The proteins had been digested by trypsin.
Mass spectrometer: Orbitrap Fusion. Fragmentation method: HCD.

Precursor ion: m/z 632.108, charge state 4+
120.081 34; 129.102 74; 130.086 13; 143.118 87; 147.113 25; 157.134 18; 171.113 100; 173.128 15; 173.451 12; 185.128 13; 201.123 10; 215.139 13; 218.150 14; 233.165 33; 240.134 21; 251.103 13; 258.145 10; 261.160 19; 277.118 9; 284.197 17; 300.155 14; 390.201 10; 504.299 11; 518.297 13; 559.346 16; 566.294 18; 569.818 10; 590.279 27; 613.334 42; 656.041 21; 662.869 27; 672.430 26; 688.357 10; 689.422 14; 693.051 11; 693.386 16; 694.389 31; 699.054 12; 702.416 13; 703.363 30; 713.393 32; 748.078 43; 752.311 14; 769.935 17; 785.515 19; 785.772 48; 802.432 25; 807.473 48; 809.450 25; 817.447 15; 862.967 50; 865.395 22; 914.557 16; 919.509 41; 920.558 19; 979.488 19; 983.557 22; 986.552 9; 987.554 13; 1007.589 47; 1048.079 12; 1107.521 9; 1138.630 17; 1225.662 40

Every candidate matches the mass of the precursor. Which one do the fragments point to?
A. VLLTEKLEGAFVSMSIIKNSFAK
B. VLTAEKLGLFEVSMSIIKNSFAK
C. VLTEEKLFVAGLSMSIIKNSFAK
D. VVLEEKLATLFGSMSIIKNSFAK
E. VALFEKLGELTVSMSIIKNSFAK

E, namely VALFEKLGELTVSMSIIKNSFAK. Ion matches (b and y): 14 for A, 14 for B, 13 for C, 13 for D and 27 for E.

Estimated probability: 0.99
Peak labels:
120.081  Imm-F
129.102  y1-H2O
130.086  y1-NH3
143.118  a2
147.113  y1
157.134  int(AL-CO)
171.113  b2
185.128  int(AL)
201.123  y2-NH3
215.139  int(LT)
218.150  y2
233.165  int(LF-CO)
240.134  int(EK-H2O)
258.145  int(EK)
261.160  int(LF)
277.118  int(FE)
284.197  b3
300.155  int(LGE)
390.201  int(LFE)
504.299  y9^2
518.297  int(LFEK)
566.294  y5
569.818  y10^2
613.334  y11^2
656.041  y18^3
662.869  y12^2
694.389  y6
699.054  y19^3
713.393  y13^2
748.078  y20^3
769.935  y14^2
785.772  y21^3
807.473  y7
809.450  y22^3
862.967  y16^2
919.509  y17^2
920.558  y8
983.557  y18^2
987.554  b9
1007.589  y9
1048.079  y19^2
1138.630  y10
1225.662  y11
Likely also present: DYSKEEILEIIDLAIK [z=3] - y5 559.346, y6 672.430, b6 752.311, y7 785.515, b7 865.395, y8 914.557, b9 1107.521